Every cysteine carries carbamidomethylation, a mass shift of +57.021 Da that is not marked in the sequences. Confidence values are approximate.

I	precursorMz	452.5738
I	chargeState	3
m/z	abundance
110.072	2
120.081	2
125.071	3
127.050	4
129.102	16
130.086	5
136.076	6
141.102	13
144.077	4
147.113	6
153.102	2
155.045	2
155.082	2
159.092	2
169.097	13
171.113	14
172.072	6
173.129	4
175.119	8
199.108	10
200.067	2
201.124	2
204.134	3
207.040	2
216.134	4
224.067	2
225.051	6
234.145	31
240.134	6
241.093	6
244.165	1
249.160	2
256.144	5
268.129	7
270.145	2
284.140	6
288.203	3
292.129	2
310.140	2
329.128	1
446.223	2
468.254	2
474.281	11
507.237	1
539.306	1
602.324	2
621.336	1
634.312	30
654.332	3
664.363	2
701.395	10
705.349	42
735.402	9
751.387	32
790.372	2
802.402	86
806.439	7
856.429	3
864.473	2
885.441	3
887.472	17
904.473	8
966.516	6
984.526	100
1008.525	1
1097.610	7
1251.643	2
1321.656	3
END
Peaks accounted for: [(147.113, "y1 +K"), (234.145, "y2 +S"), (446.223, "y4 +PD"), (602.324, "y5 +R"), (701.395, "y6 +V"), (887.472, "y7 +W"), (984.526, "y8 +P"), (1097.610, "y9 +L"), (621.336, "y11^2+ +GS"), (172.072, "b2 +NG"), (129.102, "y1-H2O"), (130.086, "y1-NH3"), (216.134, "y2-H2O"), (966.516, "y8-H2O"), (155.045, "b2-NH3"), (241.093, "b3-H2O"), (144.077, "a2"), (468.254, "int VRPD"), (539.306, "int PWVR"), (751.387, "int PWVRPD"), (159.092, "imm W")]
Candidate: NGSLPWVRPDSK, firm, 99%
Modifications: none; Molecular formula: C60H94N18O18; Matched intensity: 43%; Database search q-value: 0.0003; Source protein: S-adenosylmethionine synthase (NEMVEDRAFT_v1g233095, A7SEP6); Location: 163-174; Species: Nematostella vectensis; Measured neutral mass: 1354.700 Da

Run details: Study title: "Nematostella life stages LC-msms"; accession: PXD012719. The sample comes from Nematostella vectensis. The peptides come from proteins digested with trypsin. The experiment used Q Exactive as its mass spectrometer. The software merged each recognised isotope cluster into one peak at charge 1.